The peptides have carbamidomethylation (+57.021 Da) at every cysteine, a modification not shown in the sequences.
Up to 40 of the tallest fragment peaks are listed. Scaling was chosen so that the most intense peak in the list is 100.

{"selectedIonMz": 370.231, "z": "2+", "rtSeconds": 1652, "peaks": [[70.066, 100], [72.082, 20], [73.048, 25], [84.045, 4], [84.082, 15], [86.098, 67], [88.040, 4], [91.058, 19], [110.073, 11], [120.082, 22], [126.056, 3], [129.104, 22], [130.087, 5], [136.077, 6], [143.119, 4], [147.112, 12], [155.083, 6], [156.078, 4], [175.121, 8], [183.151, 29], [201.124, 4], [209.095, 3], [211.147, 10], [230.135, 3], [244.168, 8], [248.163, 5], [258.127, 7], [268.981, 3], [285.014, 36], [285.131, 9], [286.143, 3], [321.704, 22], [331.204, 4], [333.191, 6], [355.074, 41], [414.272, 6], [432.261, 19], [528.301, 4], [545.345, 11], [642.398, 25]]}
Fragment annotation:
175.121 y1
333.191 y3
432.261 y4
545.345 y5
642.398 y6
321.704 y6(2+)
183.151 int(PI-28)
211.147 int(PI)
70.066 imm. P
72.082 imm. V
86.098 imm. L/I
Plausible peptides:
* PPIVASR, probability 98%
Share of listed intensity explained: 52%
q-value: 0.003
Protein: Zinc finger CCCH domain-containing protein 11A (ZC3H11A, O75152)
Protein positions: 447-453
Protein's organism: Homo sapiens
Residues the ladder does not order: A5-S6

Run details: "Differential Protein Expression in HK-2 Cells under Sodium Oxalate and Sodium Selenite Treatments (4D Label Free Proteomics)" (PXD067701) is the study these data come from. The biological material was derived from Homo sapiens. Sample conditions: strain: HK-2; material: cells. Enzymatic digestion was performed using trypsin. The fragmentation method was HCD, and the measurements were made on Q Exactive.